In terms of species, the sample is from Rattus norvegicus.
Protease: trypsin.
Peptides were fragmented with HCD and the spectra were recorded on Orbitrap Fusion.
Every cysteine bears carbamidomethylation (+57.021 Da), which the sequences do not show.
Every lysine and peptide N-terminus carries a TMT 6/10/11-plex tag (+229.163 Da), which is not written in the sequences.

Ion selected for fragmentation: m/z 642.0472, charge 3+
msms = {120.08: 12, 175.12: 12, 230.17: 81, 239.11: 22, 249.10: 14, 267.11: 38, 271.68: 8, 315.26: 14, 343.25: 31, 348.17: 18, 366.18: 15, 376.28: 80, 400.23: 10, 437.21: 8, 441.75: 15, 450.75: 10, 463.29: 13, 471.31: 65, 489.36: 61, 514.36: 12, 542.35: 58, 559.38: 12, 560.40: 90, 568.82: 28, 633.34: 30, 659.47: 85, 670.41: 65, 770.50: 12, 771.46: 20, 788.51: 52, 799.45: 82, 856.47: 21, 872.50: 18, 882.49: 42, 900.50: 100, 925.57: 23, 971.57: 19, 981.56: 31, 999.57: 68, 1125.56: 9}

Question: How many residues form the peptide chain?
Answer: It has 13 residues.

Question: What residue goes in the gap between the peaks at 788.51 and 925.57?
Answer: Observed difference: 137.06. Matching residue: histidine (H). Residue mass: 137.06.

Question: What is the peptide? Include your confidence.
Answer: LQAQETVHEVALK
Probability correct: 99%

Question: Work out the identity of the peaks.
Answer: {"y1": 376.28, "y2": 489.36, "y3": 560.40, "y4": 659.47, "y5": 788.51, "y6": 925.57, "y6^2": 463.29, "b1": 343.25, "b2": 471.31, "b3": 542.35, "b4": 670.41, "b5": 799.45, "b6": 900.50, "b7": 999.57, "b8^2": 568.82, "b9^2": 633.34, "y5-H2O": 770.50, "b6-H2O": 882.49, "b7-H2O": 981.56, "a1": 315.26, "a3": 514.36, "a5": 771.46, "a6": 872.50, "a7": 971.57, "internal HE-CO": 239.11, "internal HE-H2O": 249.10, "internal HE": 267.11, "internal VHE-H2O": 348.17, "internal VHE": 366.18, "internal HEVA": 437.21, "cleaved tag": 230.17}

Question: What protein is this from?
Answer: Kinesin heavy chain isoform 5A (Kif5a, Q6QLM7), residues 671 to 683.

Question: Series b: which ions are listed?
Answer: b1, b2, b3, b4, b5, b6, b7, b8 and b9.

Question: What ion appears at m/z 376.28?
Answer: The identity of the m/z 376.28 peak is y1: the last residue (K), charge 1+.